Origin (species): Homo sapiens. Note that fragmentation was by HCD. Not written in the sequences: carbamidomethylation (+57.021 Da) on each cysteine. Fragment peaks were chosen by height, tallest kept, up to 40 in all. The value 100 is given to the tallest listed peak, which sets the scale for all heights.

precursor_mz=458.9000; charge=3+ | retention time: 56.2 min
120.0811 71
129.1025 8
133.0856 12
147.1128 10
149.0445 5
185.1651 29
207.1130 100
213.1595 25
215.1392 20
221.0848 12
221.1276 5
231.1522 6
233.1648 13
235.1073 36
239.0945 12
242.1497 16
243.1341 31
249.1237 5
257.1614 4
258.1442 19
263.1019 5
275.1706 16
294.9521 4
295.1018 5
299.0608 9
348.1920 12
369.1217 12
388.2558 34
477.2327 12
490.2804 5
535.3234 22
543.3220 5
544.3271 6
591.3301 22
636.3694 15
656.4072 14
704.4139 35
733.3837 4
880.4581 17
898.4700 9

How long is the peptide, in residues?
It contains 11 residues.

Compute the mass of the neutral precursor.
From (m/z − 1.00728) × 3 we get 1373.678 Da.

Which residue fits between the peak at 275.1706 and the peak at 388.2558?
Between the peaks lies a gap of 113.0852, matching leucine or isoleucine (L/I), for which the residue mass is 113.0841.

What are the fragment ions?
147.1128 (y1 +K); 275.1706 (y2 +Q); 388.2558 (y3 +I); 535.3234 (y4 +F); 636.3694 (y5 +T); 898.4700 (y7 +FD); 235.1073 (b2 +SF); 348.1920 (b3 +I); 477.2327 (b4 +E); 129.1025 (y1-H2O); 257.1614 (y2-H2O); 258.1442 (y2-NH3); 733.3837 (y6-H2O); 880.4581 (y7-H2O); 207.1130 (a2); 215.1392 (internal IE-CO); 221.1276 (internal TF-CO); 242.1497 (internal IQ); 243.1341 (internal IE); 249.1237 (internal TF); 263.1019 (internal FD); 120.0811 (imm F)

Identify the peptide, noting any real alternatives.
1. SFIEFDTFIQK (0.90)

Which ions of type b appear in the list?
b2, b3 and b4.

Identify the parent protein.
Vesicle-trafficking protein SEC22b (SEC22B, O75396), residues 111 to 121.